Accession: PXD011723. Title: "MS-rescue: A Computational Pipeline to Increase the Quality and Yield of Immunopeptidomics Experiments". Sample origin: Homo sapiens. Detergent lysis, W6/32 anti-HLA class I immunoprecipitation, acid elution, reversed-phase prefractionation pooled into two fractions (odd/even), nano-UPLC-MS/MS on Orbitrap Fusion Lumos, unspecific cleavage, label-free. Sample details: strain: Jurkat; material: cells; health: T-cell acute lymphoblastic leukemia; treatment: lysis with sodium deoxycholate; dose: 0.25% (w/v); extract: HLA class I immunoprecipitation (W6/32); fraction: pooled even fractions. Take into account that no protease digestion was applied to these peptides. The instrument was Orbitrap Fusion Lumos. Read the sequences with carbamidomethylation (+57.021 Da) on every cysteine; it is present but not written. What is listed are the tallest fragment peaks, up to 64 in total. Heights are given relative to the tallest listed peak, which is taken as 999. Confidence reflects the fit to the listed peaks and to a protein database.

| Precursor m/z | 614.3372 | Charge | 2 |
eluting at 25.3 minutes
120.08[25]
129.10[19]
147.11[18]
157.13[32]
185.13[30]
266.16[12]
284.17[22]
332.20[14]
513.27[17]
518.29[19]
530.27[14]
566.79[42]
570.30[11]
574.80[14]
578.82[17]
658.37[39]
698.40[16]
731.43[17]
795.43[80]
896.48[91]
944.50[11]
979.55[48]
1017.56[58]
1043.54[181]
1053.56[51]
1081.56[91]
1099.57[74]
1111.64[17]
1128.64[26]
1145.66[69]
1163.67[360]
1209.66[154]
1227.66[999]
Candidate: ALFTHKM[Oxidation]VHK
Est. probability: 0.99
Close rivals: none in contention
Mods: oxidation on M7; Elemental formula: C56H90N16O13S; Monoisotopic mass: 1226.6594 Da; Mass error: +0.4 ppm; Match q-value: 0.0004; Order not shown by the fragments: M7-V8
Peak annotations: 1227.66 -> parent; 1043.54 -> y8; 896.48 -> y7; 1081.56 -> b9; 795.43 -> y6; 1017.56 -> b9-CH4SO; 1053.56 -> a9; 979.55 -> y8-CH4SO; 658.37 -> y5; 157.13 -> a2; 185.13 -> b2; 120.08 -> immonium F; 284.17 -> y2; 129.10 -> y1-H2O; 147.11 -> y1; 578.82 -> y9^2; 513.27 -> y8-H2O^2; 731.43 -> y6-CH4SO; 698.40 -> b6; 332.20 -> b3; 530.27 -> y4; 266.16 -> y2-H2O; 944.50 -> b8; 570.30 -> b5